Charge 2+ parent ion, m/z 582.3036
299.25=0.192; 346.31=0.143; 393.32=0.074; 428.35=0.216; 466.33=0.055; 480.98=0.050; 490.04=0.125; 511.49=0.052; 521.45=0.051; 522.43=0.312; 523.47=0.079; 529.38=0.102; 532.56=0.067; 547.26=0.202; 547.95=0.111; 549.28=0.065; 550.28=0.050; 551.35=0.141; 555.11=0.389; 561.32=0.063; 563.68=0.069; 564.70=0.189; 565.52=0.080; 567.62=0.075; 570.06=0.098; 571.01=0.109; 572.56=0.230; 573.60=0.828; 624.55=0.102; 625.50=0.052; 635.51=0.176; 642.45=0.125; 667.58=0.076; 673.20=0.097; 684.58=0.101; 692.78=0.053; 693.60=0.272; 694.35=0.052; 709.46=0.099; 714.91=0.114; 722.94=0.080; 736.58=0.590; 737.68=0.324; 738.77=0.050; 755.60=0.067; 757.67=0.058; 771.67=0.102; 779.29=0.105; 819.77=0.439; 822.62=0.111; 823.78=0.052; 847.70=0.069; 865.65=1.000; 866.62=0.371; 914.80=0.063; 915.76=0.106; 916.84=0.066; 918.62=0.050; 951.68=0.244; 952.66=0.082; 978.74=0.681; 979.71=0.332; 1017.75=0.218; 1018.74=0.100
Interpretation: NALETLEM(+15.99)VK [high]
Chemical formula: C49H86N12O18S
Error: +2.0 ppm
Share of listed intensity explained: 57%
Cleavages seen: 8 of 9
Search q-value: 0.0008
Protein match: Uncharacterized protein (SELMODRAFT_142659, D8R0M2)
Position in protein: 42-51
Organism: Selaginella moellendorffii
Order taken from the database: N1-A2
Peak assignments: 393.32 = y3, 522.43 = y4, 635.51 = y5, 736.58 = y6, 865.65 = y7, 978.74 = y8, 490.04 = y8^2+, 299.25 = b3, 428.35 = b4, 529.38 = b5, 642.45 = b6, 771.67 = b7, 918.62 = b8, 1017.75 = b9, 847.70 = y7-H2O, 511.49 = b5-H2O, 624.55 = b6-H2O, 573.60 = precursor-H2O^2+, 523.47 = y4 iso1, 737.68 = y6 iso1, 866.62 = y7 iso1, 979.71 = y8 iso1, 1018.74 = b9 iso1

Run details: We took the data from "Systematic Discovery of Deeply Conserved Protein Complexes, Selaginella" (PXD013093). The analysed material came from Selaginella moellendorffii. The digesting enzyme was trypsin. The experiment used Orbitrap Fusion Lumos as its mass spectrometer. Fragment masses are of low resolution, good to about 0.5 m/z.